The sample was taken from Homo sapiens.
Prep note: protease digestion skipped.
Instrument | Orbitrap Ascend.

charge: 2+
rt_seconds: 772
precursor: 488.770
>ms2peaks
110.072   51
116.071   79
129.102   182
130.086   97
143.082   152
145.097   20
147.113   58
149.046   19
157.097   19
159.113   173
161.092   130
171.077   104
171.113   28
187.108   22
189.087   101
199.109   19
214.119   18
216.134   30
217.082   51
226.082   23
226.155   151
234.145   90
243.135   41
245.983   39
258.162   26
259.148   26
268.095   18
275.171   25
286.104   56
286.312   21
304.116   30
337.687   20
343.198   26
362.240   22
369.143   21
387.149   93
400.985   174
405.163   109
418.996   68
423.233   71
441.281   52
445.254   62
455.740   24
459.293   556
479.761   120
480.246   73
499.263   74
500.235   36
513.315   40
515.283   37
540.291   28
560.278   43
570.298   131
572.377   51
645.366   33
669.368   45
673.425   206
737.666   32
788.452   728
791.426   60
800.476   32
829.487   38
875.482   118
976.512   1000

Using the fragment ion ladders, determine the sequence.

The precursor ion at m/z 488.770 carries charge 2+, so its neutral mass is 975.525 Da.

y series, C-terminal end first, starting from the mass of water plus a proton (19.018):
y1 147.113: +128.095 = K
y2 234.145: +87.032 = S
y3 362.240: +128.095 = K
y4 459.293: +97.053 = P
y5 572.377: +113.084 = L/I
y6 673.425: +101.048 = T
y7 788.452: +115.027 = D
Mass difference, last y ion to MH+: 188.08 = a gap that may be G + M, or S + T (this step gives no order)

b ladder from the N-terminus, baseline proton = 1.007:
b2 189.087: +188.080 = a gap that may be G + M, or S + T (this step gives no order)
b3 304.116: +115.029 = D
b4 405.163: +101.047 = T

Result: {188.080}DTLPKSK, incomplete where a mass is shown. I and L are not distinguished.

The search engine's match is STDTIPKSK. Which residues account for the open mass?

Gap 188.080 -> ST (188.080)
The peptide's calculated mass is 975.524 Da.

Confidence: firm, 99%
Fragment ions:
mz,ion
147.113,y1
234.145,y2
362.240,y3
459.293,y4
572.377,y5
673.425,y6
788.452,y7
445.254,y8(2+)
189.087,b2
304.116,b3
405.163,b4
129.102,y1-H2O
130.086,y1-NH3
216.134,y2-H2O
441.281,y4-H2O
171.077,b2-H2O
286.104,b3-H2O
387.149,b4-H2O
500.235,b5-H2O
161.092,a2
479.761,precursor-H2O(2+)
217.082,int TD
226.155,int PK
Probable co-eluting peptide: RVQDAVQQHQQK, charge 3, m/z 488.93; its peaks: y2 275.171, b4 499.263, y4 540.291, b5 570.298, b6 669.368